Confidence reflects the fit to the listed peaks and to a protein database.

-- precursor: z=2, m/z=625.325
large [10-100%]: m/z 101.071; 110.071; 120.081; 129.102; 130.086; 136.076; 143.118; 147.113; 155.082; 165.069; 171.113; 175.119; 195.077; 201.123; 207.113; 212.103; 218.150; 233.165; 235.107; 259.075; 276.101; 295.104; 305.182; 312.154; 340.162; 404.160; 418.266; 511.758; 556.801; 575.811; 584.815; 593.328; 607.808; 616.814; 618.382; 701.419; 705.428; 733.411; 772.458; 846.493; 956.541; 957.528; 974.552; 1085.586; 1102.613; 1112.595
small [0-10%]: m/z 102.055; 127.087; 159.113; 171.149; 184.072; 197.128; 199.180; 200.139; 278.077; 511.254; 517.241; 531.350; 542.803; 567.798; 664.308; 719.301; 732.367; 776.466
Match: M(ox)QQLDSIISAK
Certainty: confident
Close rivals: n/a
Mods: oxidation on M1; Chemical formula: C52H92N14O19S; Calculated mass: 1248.6384 Da; Precursor neutral mass: 1248.635 Da; Residues the ladder does not order: none
What each peak is:
Imm-Q	101.071
y1-18	129.102
y1-17	130.086
y1	147.113
y2-18	200.139
y2-17	201.123
b2-64	212.103
y2	218.150
b2-17	259.075
b2	276.101
y3	305.182
b3-64	340.162
b3	404.160
y4	418.266
b4	517.241
y5	531.350
y10-18^2+	542.803
precursor-64^2+	593.328
precursor-17^2+	616.814
y6	618.382
b6	719.301
y7	733.411
y8	846.493
y9-18	956.541
y9-17	957.528
y9	974.552
y10-17	1085.586
y10	1102.613

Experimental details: enzyme=trypsin. Fragmentation was carried out by HCD, with Orbitrap Exploris 480 as the instrument.